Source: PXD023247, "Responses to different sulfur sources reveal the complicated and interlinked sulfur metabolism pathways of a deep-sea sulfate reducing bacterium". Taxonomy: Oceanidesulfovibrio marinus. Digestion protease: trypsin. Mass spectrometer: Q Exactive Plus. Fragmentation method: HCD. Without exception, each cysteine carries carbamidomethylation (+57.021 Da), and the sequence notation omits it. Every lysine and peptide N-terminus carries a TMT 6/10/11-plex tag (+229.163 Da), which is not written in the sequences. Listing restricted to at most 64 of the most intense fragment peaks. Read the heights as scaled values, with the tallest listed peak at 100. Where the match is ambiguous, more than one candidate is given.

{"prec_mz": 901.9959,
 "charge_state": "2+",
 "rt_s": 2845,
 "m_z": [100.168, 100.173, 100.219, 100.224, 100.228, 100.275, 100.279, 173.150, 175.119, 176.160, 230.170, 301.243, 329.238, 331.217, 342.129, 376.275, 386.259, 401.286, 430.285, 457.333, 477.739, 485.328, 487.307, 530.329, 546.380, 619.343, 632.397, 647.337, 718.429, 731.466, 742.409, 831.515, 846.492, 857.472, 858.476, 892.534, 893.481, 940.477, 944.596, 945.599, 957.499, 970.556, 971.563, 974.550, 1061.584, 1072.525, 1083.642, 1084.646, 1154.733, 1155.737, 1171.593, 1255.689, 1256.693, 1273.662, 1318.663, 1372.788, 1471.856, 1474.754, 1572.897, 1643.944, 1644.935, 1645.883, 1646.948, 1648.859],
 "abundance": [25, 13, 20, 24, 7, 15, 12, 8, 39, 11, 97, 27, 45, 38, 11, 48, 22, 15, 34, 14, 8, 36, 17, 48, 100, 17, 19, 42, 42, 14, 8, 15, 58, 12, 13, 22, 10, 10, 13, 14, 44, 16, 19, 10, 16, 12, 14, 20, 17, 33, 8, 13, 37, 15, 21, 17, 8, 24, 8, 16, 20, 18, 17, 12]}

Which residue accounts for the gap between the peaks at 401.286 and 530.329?
The peaks are 129.043 apart, matching glutamate (E) with residue mass 129.043.

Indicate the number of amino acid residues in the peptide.
Peptide length = 14 residues.

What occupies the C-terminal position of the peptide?
Arginine (R).

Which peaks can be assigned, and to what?
* 175.12 = y1
* 401.29 = y3
* 530.33 = y4
* 742.41 = y6
* 957.50 = y8
* 1072.53 = y9
* 1171.59 = y10
* 1318.66 = y11
* 1474.75 = y13
* 329.24 = b1
* 386.26 = b2
* 485.33 = b3
* 632.40 = b4
* 731.47 = b5
* 846.49 = b6
* 974.55 = b7
* 1061.58 = b8
* 1273.66 = b10
* 940.48 = y8-NH3
* 301.24 = a1
* 457.33 = a3
* 893.48 = precursor-NH3^2+
* 342.13 = PDE internal
* 230.17 = intact tag

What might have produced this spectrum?
VGVFVDQSPDEILR
Posterior probability: 0.99
Other contenders: none found

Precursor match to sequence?
Since the calculated m/z is 901.9961, the error works out to -0.3 ppm.